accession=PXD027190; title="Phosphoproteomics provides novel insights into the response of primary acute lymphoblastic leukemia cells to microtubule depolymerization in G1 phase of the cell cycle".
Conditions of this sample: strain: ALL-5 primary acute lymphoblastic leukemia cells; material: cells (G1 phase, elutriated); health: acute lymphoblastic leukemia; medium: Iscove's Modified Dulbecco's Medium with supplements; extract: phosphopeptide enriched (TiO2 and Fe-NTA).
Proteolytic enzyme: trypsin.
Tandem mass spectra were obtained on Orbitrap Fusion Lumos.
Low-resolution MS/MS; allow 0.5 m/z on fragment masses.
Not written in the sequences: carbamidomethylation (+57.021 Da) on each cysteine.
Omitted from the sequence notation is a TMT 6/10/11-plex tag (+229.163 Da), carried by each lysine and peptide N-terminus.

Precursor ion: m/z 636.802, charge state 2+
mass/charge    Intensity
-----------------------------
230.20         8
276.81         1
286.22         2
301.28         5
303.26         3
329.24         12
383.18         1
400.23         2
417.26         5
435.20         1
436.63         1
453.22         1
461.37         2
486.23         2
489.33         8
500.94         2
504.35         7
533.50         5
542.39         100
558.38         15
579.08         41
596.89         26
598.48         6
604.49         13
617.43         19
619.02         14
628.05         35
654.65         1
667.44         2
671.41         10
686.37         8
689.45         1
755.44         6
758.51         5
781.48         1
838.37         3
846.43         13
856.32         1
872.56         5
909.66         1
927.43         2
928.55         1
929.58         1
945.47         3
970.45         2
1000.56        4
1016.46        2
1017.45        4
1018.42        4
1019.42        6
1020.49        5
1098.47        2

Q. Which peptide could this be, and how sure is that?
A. VCS(+79.97)LSNQR
Conf.: 95%

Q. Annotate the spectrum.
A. {"a1": 301.28, "y2": 303.26, "b1": 329.24, "y3-NH3": 400.23, "y3": 417.26, "b2": 489.33, "y4": 504.35, "b3-H3PO4": 558.38, "y5": 617.43, "p-H2O^2+": 628.05, "b4-H3PO4": 671.41, "y6-H3PO4": 686.37, "b5-H3PO4": 758.51, "b5-H2O": 838.37, "y7-H3PO4": 846.43, "b6-H3PO4": 872.56, "b6": 970.45, "b7-H3PO4": 1000.56}

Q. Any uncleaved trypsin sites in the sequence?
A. None were missed.

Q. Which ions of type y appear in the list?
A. y2, y3, y4 and y5.

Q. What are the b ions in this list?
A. b1, b2 and b6.

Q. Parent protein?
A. Protein ITPRID2 (ITPRID2, P28290), residues 702 to 709.